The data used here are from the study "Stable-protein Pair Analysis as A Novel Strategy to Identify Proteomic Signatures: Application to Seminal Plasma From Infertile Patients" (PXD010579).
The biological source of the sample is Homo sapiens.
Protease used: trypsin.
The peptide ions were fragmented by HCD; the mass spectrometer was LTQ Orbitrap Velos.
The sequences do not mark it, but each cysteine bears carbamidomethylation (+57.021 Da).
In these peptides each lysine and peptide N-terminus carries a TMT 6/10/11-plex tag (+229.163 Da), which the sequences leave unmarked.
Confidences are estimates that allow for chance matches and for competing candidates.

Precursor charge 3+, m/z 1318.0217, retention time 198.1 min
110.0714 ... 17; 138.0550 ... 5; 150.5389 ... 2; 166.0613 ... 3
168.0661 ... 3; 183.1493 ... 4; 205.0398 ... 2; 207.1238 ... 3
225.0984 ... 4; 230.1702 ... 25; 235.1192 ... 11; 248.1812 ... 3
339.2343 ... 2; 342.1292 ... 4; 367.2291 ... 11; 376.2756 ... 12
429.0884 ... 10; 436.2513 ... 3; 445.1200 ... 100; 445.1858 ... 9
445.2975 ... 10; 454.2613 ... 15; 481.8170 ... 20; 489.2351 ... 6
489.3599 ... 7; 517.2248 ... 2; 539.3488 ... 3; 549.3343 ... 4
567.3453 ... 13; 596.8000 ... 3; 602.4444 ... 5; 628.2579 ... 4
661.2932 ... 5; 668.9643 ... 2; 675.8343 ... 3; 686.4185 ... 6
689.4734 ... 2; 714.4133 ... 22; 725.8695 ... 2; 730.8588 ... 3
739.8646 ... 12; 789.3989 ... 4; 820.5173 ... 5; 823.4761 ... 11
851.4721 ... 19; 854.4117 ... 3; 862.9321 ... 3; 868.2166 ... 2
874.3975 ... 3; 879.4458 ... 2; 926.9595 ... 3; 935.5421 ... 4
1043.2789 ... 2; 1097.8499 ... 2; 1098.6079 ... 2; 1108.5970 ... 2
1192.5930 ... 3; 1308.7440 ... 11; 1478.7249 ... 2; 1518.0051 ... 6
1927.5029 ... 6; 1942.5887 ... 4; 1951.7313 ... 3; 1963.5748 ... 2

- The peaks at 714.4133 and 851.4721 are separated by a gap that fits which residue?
  The separation is 137.0588, consistent with histidine (H) at residue mass 137.0589.

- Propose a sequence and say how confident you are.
  HSLFHPEDTGQVFQVSHSFPHPLYDMSLLK (prob. 90%)

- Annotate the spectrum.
    230.1702 cleaved tag
  714.4133 b4
  851.4721 b5
  110.0714 imm H
  454.2613 b2
  567.3453 b3
  376.2756 y1
  739.8646 b11++
  1308.7440 y9
  367.2291 b1
  235.1192 internal-HP
  823.4761 a5
  489.3599 y2
  686.4185 a4
  489.2351 internal-PLYD
  602.4444 y3
  820.5173 y5
  789.3989 b12++
  225.0984 internal-SH
  935.5421 y6
  342.1292 internal-PED
  549.3343 b3-H2O
  628.2579 internal-PEDTGQ
  207.1238 internal-HP-CO
  539.3488 a3
  675.8343 b10++
  730.8588 b11-H2O++
  926.9595 b14++
  862.9321 b13++
  596.8000 b8++
  1192.5930 b8
  854.4117 b13-NH3++
  436.2513 b2-H2O
  689.4734 y4
  1478.7249 b11
  339.2343 a1
  1098.6079 y7

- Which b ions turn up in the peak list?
  b1, b2, b3, b4, b5, b8, b10, b11, b12, b13 and b14.

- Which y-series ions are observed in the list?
  y1, y2, y3, y4, y5, y6, y7 and y9.

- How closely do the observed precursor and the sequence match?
  Error +6.3 ppm vs. calculated m/z 1318.0134.

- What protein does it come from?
  Prostate-specific antigen (KLK3, P07288), residues 78 to 107.